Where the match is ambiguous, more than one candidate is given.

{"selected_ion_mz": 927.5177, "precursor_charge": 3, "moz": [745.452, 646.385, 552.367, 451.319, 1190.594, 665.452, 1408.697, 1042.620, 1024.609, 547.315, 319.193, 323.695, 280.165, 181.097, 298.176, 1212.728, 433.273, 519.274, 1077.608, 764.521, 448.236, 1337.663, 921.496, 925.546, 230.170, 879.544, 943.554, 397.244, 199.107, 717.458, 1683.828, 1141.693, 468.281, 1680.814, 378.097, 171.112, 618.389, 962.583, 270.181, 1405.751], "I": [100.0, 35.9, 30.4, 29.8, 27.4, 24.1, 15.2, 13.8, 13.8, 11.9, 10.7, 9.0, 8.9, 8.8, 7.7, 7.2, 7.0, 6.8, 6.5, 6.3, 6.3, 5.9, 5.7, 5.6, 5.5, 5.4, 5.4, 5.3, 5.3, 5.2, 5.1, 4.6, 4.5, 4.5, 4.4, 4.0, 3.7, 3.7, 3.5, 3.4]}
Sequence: (tmtpro)-QNVVPTVVAVGGDVDM(ox)DVLTK(tmtpro) 99%
Modifications: a TMTpro tag on the N-terminus, oxidation on M16 and a TMTpro tag on K21 | Formula: C109[13C]14H208N26[15N]4O39S | Monoisotopic mass: 2779.5287 Da | Precursor error: +0.9 ppm | Explained intensity: 79% | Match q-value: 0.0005 | From protein: Collagen alpha-2(VI) chain (Col6a2, Q02788) | Residues: 982-1002 | Protein's organism: Mus musculus
Ion assignments: 451.32 [y1]; 552.37 [y2]; 665.45 [y3]; 764.52 [y4]; 879.54 [y5]; 433.27 [b1]; 547.32 [b2]; 646.39 [b3]; 745.45 [b4]; 943.55 [b6]; 1042.62 [b7]; 1141.69 [b8]; 1212.73 [b9]; 962.58 [y6-CH4SO]; 1077.61 [y7-CH4SO]; 1405.75 [y11-CH4SO]; 925.55 [b6-H2O]; 1024.61 [b7-H2O]; 618.39 [a3]; 717.46 [a4]; 171.11 [internal-VA]; 181.10 [internal-PT-H2O]; 199.11 [internal-PT]; 270.18 [internal-VVA]; 280.17 [internal-VPT-H2O]; 298.18 [internal-VPT]; 378.10 [internal-DM(ox)D]; 397.24 [internal-VVPT]; 468.28 [internal-PTVVA]

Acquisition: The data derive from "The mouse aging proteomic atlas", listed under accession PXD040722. Derived from Mus musculus. The proteins had been digested by trypsin. The peptides were measured on Orbitrap Fusion Lumos.